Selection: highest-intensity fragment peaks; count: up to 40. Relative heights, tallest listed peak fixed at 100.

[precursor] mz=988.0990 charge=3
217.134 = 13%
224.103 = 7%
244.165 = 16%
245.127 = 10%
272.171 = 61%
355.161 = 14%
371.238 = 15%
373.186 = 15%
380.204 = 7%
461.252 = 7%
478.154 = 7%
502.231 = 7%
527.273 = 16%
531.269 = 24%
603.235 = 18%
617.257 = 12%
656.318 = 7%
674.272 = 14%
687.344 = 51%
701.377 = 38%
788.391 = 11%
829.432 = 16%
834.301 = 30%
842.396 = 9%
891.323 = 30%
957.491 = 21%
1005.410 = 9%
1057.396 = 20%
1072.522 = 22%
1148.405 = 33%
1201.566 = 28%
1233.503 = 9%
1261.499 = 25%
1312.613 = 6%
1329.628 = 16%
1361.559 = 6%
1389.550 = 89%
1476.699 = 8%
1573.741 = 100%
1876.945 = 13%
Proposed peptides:
1. C(pyrocam)PPGAHAC(cam)GPC(cam)LQPFQEDQQGLC(cam)VPR | 70%
Labelled peaks:
217.134 = 13% (int(PF-CO))
224.103 = 7% (n/a)
244.165 = 16% (n/a)
245.127 = 10% (int(PF))
272.171 = 61% (y2)
355.161 = 14% (n/a)
371.238 = 15% (y3)
373.186 = 15% (int(QPF))
380.204 = 7% (n/a)
461.252 = 7% (n/a)
478.154 = 7% (n/a)
502.231 = 7% (int(PFQE))
527.273 = 16% (n/a)
531.269 = 24% (y4)
603.235 = 18% (b6)
617.257 = 12% (int(PFQED))
656.318 = 7% (n/a)
674.272 = 14% (b7)
687.344 = 51% (n/a)
701.377 = 38% (y6)
788.391 = 11% (n/a)
829.432 = 16% (y7)
834.301 = 30% (b8)
842.396 = 9% (y14-H2O(2+))
891.323 = 30% (b9)
957.491 = 21% (y8)
1005.410 = 9% (n/a)
1057.396 = 20% (n/a)
1072.522 = 22% (y9)
1148.405 = 33% (b11)
1201.566 = 28% (y10)
1233.503 = 9% (a12)
1261.499 = 25% (b12)
1312.613 = 6% (n/a)
1329.628 = 16% (y11)
1361.559 = 6% (a13)
1389.550 = 89% (b13)
1476.699 = 8% (y12)
1573.741 = 100% (y13)
1876.945 = 13% (n/a)

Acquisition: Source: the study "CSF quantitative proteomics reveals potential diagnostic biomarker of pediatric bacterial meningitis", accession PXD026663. Sample organism: Homo sapiens. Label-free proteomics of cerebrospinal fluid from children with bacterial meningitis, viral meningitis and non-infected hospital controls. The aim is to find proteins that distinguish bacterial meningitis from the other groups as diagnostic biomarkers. The protein sample was treated with trypsin for digestion. The instrument was Q Exactive. The software merged each recognised isotope cluster into one peak at charge 1.